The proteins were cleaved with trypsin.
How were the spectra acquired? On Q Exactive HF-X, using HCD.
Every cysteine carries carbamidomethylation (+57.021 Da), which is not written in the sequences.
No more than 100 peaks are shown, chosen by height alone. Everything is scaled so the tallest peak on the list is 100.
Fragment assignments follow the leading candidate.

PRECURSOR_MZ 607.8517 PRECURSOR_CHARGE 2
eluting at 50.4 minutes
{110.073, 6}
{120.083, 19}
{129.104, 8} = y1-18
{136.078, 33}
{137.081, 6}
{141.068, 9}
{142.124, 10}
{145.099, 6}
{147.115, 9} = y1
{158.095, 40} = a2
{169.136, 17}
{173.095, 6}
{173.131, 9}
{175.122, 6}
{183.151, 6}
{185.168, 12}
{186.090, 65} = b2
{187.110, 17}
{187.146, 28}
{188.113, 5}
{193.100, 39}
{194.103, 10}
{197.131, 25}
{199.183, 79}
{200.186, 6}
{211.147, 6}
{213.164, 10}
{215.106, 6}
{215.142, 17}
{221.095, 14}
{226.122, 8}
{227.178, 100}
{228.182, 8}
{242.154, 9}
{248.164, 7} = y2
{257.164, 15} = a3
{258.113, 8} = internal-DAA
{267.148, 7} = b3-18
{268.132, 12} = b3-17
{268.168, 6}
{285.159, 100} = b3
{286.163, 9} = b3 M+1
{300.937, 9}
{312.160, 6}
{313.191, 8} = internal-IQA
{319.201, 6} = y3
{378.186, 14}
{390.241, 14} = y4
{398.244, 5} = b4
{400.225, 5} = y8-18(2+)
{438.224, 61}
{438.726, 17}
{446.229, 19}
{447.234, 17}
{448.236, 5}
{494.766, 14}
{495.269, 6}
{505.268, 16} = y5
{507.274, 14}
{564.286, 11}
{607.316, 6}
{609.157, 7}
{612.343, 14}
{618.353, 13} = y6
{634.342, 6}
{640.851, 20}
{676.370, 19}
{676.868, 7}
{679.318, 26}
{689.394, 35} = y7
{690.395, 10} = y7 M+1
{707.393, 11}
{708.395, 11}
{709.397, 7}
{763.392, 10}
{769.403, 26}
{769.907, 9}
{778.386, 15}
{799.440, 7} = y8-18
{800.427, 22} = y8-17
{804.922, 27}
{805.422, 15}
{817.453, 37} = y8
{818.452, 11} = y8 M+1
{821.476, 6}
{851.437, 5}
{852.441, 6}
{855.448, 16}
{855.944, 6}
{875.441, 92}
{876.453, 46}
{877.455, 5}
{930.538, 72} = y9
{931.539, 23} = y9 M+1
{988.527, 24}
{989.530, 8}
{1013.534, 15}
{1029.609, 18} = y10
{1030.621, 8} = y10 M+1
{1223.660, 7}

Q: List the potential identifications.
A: {"NAVIQAIDAATK": "very strong"}
Another precursor seems to contribute: LILPVDSVCAK (2+), giving 227.178 [b2], 378.186 [y3], 564.286 [y5], 679.318 [y6], 778.386 [y7], 875.441 [y8], 988.527 [y9]